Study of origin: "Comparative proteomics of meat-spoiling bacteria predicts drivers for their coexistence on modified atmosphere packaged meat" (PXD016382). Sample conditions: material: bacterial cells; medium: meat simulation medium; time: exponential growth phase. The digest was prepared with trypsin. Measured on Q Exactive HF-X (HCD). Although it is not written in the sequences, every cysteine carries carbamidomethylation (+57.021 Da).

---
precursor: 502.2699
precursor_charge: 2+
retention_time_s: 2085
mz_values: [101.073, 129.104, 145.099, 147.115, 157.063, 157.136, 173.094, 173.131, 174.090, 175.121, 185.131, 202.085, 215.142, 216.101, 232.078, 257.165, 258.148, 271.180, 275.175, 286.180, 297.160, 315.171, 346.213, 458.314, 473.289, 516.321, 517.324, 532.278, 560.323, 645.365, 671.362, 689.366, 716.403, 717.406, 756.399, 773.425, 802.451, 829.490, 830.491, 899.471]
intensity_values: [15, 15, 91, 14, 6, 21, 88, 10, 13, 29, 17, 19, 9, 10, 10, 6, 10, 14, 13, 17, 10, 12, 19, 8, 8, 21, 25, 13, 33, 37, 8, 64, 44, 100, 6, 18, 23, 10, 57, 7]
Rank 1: NSIESAINR (very high, 99%)
Modifications: none
Formula: C40H70N14O16
Calculated monoisotopic mass: 1002.5094 Da
Explained intensity: 23%
Source protein: Peptidoglycan binding domain protein (BN424_mp0035, A0A1Z5AWZ2)
Position in protein: 338-346
Neutral mass: 1002.525 Da
Order not fixed by the main ion series: N1-S2, A6-N8
Fragment assignments: 175.121 y1 +R; 473.289 y4 +AIN; 560.323 y5 +S; 689.366 y6 +E; 802.451 y7 +I; 202.085 b2 +NS; 315.171 b3 +I; 671.362 y6-H2O; 297.160 b3-H2O; 174.090 a2